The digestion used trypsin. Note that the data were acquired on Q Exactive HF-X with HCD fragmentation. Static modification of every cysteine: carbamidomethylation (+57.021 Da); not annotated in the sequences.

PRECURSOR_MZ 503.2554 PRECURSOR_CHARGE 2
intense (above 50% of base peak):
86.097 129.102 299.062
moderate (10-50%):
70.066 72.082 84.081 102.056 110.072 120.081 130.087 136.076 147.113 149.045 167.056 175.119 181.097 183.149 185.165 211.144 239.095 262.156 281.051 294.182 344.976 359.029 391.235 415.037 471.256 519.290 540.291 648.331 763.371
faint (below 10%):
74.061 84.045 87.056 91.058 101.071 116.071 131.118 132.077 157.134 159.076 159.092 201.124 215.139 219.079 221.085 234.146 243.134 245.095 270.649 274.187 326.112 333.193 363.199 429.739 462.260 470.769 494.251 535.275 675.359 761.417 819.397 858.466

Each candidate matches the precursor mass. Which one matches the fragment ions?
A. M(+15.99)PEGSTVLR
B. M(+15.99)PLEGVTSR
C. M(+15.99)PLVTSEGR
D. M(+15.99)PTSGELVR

The answer is B.

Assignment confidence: secure
Fragment assignments: immonium L/I = 86.097 | y1 = 175.119 | precursor-64(2+) = 471.256 | immonium V = 72.082 | immonium P = 70.066 | y6 = 648.331 | y5 = 519.290 | b2-64 = 181.097 | immonium E = 102.056 | y2 = 262.156 | b3-64 = 294.182 | y7 = 761.417 | y8(2+) = 429.739 | immonium T = 74.061 | b2 = 245.095 | y3 = 363.199 | immonium E-18 = 84.045 | y8 = 858.466 | precursor-18(2+) = 494.251